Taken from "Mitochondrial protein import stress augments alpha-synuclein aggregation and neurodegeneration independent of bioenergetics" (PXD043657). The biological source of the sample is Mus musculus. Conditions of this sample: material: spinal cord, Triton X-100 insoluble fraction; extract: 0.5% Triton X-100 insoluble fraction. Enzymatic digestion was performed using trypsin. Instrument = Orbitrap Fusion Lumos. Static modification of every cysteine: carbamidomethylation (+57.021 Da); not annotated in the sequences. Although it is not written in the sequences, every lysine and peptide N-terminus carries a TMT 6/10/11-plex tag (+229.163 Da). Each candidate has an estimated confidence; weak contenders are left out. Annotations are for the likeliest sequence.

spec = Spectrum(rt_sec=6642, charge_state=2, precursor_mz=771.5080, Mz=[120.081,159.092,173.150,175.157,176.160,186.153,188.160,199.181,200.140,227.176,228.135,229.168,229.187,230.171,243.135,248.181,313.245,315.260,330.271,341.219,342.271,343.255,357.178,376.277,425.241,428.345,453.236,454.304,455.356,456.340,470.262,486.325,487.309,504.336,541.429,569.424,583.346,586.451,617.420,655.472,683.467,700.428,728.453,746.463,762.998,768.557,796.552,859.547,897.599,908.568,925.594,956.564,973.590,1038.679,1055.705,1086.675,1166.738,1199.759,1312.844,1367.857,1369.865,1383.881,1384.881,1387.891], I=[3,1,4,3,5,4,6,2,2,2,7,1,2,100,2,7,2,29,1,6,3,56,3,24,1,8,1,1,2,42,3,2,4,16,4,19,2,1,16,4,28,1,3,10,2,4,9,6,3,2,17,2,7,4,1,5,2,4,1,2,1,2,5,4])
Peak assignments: 376.277 y1 +K, 504.336 y2 +Q, 617.420 y3 +L, 746.463 y4 +E, 859.547 y5 +L, 973.590 y6 +N, 1086.675 y7 +L, 1199.759 y8 +L, 343.255 b1 +L, 456.340 b2 +L, 569.424 b3 +L, 683.467 b4 +N, 796.552 b5 +L, 925.594 b6 +E, 1038.679 b7 +L, 1166.738 b8 +Q, 486.325 y2-H2O, 487.309 y2-NH3, 728.453 y4-H2O, 956.564 y6-NH3, 908.568 b6-NH3, 315.260 a1, 428.345 a2, 541.429 a3, 655.472 a4, 768.557 a5, 897.599 a6, 762.998 precursor-NH3^2+, 199.181 internal LL-CO, 200.140 internal LN-CO, 227.176 internal LL, 228.135 internal LN, 243.135 internal LE, 341.219 internal LLN, 357.178 internal NLE, 454.304 internal LLNL, 470.262 internal LNLE, 230.171 tag ion
Proposed sequence: LLLNLELQK - high, 99%
Mods: only the fixed ones
Calculated monoisotopic mass: 1540.9958 Da
Source protein: Spectrin beta chain (Sptbn2, Q68FG2)
Location: 527-535
Order not shown by the fragments: none